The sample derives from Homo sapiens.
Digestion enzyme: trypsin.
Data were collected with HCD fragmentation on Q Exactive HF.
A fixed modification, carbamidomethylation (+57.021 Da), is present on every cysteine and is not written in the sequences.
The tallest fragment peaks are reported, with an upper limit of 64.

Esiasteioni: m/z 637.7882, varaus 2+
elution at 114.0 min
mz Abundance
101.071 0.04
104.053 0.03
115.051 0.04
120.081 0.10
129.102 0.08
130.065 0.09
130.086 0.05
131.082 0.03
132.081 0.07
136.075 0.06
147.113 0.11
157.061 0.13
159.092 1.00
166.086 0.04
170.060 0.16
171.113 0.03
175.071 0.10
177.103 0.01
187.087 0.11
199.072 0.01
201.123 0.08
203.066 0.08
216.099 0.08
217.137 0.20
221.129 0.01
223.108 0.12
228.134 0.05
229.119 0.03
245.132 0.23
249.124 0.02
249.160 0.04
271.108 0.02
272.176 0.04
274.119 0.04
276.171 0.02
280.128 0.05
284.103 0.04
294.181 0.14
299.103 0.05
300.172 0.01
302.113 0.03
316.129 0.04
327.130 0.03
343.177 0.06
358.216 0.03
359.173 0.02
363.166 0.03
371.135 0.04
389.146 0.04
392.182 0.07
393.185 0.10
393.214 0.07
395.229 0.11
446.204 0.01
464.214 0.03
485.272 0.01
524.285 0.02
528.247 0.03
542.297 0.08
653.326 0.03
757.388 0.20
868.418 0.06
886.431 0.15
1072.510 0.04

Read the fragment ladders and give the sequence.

Precursor (2+) at m/z 637.7882: neutral mass 1273.562 Da.

y ladder from the C-terminus, baseline water + proton = 19.018:
y1 147.113: +128.095 = K
y2 294.181: +147.068 = F
y3 395.229: +101.048 = T
y4 542.297: +147.068 = F
y6 757.388: +215.091 = perhaps N + T, or Q + S (order unknown)
y7 886.431: +129.043 = E
y8 1072.510: +186.079 = W
What remains between the final y ion and the whole peptide (MH+)? 202.06 = perhaps A + M, or D + S (order unknown)

Take a proton (1.007) as the start and read the b series from the N-terminus:
b2 203.066: +202.059 = perhaps A + M, or D + S (order unknown)
b3 389.146: +186.080 = W

The steps fix [202.059 Da]WE[215.091 Da]FTFK, where a mass stands for residues that they leave open.

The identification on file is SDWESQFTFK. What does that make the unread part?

202.059: SD, 202.059 by calculation
215.091: SQ, 215.091 by calculation
Total: 1273.562 Da calculated, 1273.562 Da from the precursor.

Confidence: confident
Assigned peaks:
- 101.071: Imm-Q
- 120.081: Imm-F
- 129.102: y1-18
- 130.086: y1-17
- 147.113: y1
- 159.092: Imm-W
- 175.071: a2
- 203.066: b2
- 216.099: SQ internal
- 221.129: FT-28 internal
- 249.124: FT internal
- 274.119: DW-28 internal
- 276.171: y2-18
- 294.181: y2
- 302.113: DW internal
- 316.129: WE internal
- 363.166: SQF internal
- 371.135: b3-18
- 389.146: b3
- 395.229: y3
- 464.214: SQFT internal
- 524.285: y4-18
- 528.247: y8-17^2
- 542.297: y4
- 653.326: y5-17
- 757.388: y6
- 868.418: y7-18
- 886.431: y7
- 1072.510: y8